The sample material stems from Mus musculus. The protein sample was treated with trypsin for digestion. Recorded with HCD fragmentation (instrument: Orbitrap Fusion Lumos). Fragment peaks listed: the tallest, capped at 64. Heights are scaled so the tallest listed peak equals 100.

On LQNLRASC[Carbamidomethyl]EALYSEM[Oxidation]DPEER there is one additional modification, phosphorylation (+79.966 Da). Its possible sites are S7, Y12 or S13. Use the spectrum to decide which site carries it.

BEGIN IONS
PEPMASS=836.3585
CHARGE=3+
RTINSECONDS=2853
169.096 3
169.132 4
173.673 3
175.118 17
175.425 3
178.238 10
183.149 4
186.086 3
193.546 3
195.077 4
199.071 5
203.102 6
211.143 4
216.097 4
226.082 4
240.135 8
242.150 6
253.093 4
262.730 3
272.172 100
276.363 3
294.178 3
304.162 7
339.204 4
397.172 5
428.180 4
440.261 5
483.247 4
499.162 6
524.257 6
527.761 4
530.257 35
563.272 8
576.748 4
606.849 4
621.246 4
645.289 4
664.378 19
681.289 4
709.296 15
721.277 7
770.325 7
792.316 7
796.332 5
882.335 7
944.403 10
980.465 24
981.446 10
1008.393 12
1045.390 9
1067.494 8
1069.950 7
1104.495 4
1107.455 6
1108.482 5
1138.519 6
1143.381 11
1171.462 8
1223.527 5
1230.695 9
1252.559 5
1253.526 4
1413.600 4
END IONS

For b9++ at 576.748, y9 at 1171.462 and b10 at 1223.527, S7 gives a match and placement on Y12 gives none. The observation of y8 at 1008.393, y9 at 1171.462 and b10 at 1223.527 is consistent with S7 and inconsistent with S13. The position is S7, as in LQNLRAS[Phospho]C[Carbamidomethyl]EALYSEM[Oxidation]DPEER.

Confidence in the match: 0.99
Fragment matches:
y1	175.118
b2	242.150
y2	304.162
b9-H3PO4++	527.761
y4	530.257
b10-H3PO4++	563.272
b9++	576.748
y5	645.289
y6	792.316
y8	1008.393
y9-CH4SO	1107.455
y9	1171.462
b10	1223.527